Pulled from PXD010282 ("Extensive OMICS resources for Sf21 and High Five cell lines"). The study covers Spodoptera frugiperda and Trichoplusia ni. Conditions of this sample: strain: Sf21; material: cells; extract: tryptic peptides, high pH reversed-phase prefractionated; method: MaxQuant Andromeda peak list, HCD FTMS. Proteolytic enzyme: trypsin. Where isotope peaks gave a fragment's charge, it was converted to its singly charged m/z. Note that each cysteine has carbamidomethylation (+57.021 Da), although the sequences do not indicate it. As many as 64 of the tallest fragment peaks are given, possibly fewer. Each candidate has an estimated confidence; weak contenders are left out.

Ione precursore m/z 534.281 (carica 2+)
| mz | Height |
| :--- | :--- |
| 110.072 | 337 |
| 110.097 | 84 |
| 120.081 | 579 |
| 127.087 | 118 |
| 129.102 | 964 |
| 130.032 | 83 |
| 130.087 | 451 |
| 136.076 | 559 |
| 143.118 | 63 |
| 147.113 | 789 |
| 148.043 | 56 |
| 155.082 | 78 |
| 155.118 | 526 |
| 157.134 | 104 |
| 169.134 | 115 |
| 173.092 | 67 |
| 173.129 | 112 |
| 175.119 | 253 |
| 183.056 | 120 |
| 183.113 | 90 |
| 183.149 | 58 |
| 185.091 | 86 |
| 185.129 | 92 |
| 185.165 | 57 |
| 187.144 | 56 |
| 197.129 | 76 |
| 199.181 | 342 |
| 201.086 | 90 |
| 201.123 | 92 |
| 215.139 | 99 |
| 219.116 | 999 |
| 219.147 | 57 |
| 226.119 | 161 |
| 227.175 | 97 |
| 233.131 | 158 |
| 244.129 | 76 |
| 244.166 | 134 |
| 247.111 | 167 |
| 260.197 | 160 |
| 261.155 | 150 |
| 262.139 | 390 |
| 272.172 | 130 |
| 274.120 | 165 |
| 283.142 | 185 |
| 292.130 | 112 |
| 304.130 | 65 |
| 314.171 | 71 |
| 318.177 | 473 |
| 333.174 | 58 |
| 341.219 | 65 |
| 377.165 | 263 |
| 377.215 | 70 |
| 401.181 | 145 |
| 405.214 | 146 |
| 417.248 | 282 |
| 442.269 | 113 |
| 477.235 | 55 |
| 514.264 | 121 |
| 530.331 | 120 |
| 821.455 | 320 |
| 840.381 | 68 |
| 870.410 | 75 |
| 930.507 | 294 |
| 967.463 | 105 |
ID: M(ox)VGSFLVGNK
How sure: 99%
Alternatives: -
Modified residues: oxidation on M1; Monoisotopic mass: 1066.5481 Da; Explained intensity: 47%; Precursor neutral mass: 1066.547 Da; Residues whose order the peaks leave open: M1-V2, S4-F5
Fragment annotation: 219.116 a2 | 129.102 y1-H2O | 147.113 y1 | 120.081 immonium F | 318.177 y3 | 130.087 y1-NH3 | 821.455 y8 | 417.248 y4 | 247.111 b2 | 274.120 int(GSF-H2O) | 261.155 y2 | 405.214 int(GSFL) | 530.331 y5 | 292.130 int(GSF) | 183.113 b2-CH4SO | 244.129 y2-NH3 | 304.130 b3